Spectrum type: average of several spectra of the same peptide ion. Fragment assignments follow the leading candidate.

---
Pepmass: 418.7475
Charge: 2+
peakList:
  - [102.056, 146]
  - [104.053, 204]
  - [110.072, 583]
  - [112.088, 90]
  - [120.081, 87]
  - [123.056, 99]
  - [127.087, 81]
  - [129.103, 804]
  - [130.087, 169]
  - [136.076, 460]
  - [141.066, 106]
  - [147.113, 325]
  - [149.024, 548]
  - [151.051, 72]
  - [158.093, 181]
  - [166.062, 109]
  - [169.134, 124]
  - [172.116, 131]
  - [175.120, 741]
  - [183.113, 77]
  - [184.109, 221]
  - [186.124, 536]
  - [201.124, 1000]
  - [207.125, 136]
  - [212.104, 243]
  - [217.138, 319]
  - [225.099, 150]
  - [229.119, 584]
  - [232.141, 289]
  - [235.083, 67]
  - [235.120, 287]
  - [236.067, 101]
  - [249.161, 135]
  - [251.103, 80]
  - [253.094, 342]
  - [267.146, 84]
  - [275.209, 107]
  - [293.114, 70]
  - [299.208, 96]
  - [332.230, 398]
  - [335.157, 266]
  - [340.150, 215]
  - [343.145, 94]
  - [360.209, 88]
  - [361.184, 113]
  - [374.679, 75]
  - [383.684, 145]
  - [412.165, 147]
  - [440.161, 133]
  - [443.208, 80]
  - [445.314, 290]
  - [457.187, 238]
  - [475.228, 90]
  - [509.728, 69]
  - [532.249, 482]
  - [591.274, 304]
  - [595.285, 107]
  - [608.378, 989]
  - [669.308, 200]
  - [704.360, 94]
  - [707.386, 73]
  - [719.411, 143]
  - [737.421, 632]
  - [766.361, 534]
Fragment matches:
147.113 y1
275.209 y2
332.230 y3
445.314 y4
608.378 y5
737.421 y6
229.119 b2
129.103 y1-H2O
130.087 y1-NH3
719.411 y6-H2O
360.209 y6-H2O++
201.124 a2
299.208 LGK internal
102.056 E immonium
136.076 Y immonium
Shortlist: {"VEYLGKK": "99%"}
Chemical formula: C39H65N9O11; Theoretical neutral mass: 835.4804 Da; Source protein: Phenylalanine--tRNA ligase alpha subunit (pheS, P08312); Residues: 29-35; Residues the ladder does not order: none

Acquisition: Material from Escherichia coli was analysed. Fragmentation was done with HCD.